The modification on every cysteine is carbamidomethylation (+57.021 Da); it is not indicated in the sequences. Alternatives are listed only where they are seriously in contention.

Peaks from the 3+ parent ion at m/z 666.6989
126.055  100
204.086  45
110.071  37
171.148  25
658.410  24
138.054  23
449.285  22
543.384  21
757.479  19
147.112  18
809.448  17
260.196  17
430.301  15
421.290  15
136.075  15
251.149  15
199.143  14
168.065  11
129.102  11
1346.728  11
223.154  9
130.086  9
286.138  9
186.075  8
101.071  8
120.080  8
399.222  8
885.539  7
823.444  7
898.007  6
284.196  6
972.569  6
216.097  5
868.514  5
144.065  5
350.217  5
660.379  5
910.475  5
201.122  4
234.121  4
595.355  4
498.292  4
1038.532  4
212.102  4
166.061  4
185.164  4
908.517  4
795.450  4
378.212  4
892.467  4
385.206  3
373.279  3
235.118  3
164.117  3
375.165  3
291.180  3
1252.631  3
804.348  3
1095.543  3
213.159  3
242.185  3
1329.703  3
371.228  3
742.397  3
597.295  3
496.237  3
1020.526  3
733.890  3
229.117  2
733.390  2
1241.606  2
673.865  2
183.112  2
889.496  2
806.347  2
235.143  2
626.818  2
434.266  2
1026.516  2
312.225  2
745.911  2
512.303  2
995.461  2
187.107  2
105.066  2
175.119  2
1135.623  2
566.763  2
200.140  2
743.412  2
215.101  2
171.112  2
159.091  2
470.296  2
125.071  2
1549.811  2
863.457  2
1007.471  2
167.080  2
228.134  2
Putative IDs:
#1 VVLHPN[HexNAc]YSQVDIGLIK: 0.75
#2 another sequence or form: 0.25
Peak annotations: imm(Q) = 101.07; imm(H) = 110.07; y(1)-18 = 129.10; y(1)-17 = 130.09; imm(Y) = 136.08; y(1) = 147.11; a(2) = 171.15; b(2) = 199.14; y(2)-18 = 242.19; y(2) = 260.20; internal IGL = 284.20; internal DIG = 286.14; b(3) = 312.23; internal VLH = 350.22; y(3) = 373.28; internal VDIG = 385.21; internal DIGL = 399.22; a(4) = 421.29; y(4) = 430.30; y(8)-18^2+ = 434.27; b(4) = 449.29; y(5) = 543.38; y(6) = 658.41; y(7) = 757.48; b(6) = 863.46; y(8)-17 = 868.51; y(8) = 885.54; y(9) = 972.57; b(7) = 1026.52; b(8)-18 = 1095.54; y(10) = 1135.62; b(9) = 1241.61; y(12) = 1549.81

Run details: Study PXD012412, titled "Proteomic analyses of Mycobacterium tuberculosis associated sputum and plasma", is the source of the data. The study's record names Mycobacterium tuberculosis and Homo sapiens. Sample details: extract: FASP tryptic digest. Cleaved with trypsin. Mass spectrometer: Q Exactive. Fragmentation method: HCD.